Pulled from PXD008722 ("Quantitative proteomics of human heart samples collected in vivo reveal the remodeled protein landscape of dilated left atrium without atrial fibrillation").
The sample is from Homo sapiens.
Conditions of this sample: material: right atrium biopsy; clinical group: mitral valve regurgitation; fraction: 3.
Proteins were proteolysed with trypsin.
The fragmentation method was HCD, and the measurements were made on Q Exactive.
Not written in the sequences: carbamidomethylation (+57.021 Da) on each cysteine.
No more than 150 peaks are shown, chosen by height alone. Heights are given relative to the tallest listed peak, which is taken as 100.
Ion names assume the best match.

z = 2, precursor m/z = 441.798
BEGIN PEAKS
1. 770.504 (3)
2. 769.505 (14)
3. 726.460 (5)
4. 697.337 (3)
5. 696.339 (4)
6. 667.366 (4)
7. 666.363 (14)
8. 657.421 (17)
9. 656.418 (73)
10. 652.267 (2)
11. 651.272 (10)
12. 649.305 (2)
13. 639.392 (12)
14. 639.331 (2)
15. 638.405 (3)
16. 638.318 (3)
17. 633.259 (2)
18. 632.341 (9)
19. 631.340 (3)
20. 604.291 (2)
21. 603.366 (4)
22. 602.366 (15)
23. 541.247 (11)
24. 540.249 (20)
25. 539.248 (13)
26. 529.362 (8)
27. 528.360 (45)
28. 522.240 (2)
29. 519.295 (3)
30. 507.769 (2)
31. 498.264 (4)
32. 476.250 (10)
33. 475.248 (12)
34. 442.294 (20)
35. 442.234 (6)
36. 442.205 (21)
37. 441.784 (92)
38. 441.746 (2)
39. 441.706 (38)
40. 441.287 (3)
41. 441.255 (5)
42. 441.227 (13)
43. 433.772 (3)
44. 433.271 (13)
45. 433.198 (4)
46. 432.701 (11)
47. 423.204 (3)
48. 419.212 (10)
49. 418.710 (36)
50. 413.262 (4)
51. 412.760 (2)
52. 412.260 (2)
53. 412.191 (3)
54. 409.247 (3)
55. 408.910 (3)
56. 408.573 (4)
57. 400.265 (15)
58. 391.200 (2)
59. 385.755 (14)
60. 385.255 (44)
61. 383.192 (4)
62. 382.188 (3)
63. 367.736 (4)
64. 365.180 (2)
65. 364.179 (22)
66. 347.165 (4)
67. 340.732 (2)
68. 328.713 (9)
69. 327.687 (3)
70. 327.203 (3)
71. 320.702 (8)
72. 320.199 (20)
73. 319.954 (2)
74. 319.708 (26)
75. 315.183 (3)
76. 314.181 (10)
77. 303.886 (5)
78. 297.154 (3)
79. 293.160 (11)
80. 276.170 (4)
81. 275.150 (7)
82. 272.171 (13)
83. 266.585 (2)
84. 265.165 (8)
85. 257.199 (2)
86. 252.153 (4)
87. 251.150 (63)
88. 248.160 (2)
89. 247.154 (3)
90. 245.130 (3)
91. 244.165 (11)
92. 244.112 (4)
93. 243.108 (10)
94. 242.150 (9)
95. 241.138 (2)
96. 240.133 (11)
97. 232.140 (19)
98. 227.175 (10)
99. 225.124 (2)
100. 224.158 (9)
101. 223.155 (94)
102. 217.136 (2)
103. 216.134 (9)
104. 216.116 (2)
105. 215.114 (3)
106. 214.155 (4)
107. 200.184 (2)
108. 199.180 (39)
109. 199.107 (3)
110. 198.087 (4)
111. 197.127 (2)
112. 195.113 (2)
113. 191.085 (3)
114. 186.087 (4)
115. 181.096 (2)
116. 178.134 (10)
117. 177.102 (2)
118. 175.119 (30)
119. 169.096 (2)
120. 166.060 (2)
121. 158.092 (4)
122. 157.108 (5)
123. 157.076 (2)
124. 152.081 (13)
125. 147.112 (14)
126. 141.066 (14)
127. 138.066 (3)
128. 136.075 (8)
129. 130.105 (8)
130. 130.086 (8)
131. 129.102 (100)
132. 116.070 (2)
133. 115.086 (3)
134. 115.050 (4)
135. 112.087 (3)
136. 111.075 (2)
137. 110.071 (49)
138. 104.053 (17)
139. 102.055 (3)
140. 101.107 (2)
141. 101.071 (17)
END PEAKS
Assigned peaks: 175.119 is y(1) +R, 272.171 is y(2) +P, 400.265 is y(3) +K, 528.360 is y(4) +K, 656.418 is y(5) +Q, 328.713 is y(5)^2, 769.505 is y(6) +L, 385.255 is y(6)^2, 227.175 is b(2) +IL, 157.108 is y(1)-H2O, 158.092 is y(1)-NH3, 639.392 is y(5)-NH3, 320.199 is y(5)-NH3^2, 199.180 is a(2), 101.071 is Imm-Q, 101.107 is Imm-K, 112.087 is Imm-R-NH3, 200.184 is a(2)+i, 320.702 is y(5)-NH3^2+i, 385.755 is y(6)^2+i, 529.362 is y(4)+i, 657.421 is y(5)+i, 770.504 is y(6)+i
Putative IDs:
  ILQKKPR 99%
Modified residues: none
Calculated mass: 881.5811 Da
Share of listed intensity explained: 26%
Bond coverage: 6 of 6
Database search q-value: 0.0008
Further peaks fit a co-eluting peptide: GGAGVGSM[Oxidation]TK [z=2] - 115.050 is b(2), 147.112 is y(1), 186.087 is b(3), 243.108 is b(4), 248.160 is y(2), 539.248 is y(5), 638.318 is y(6)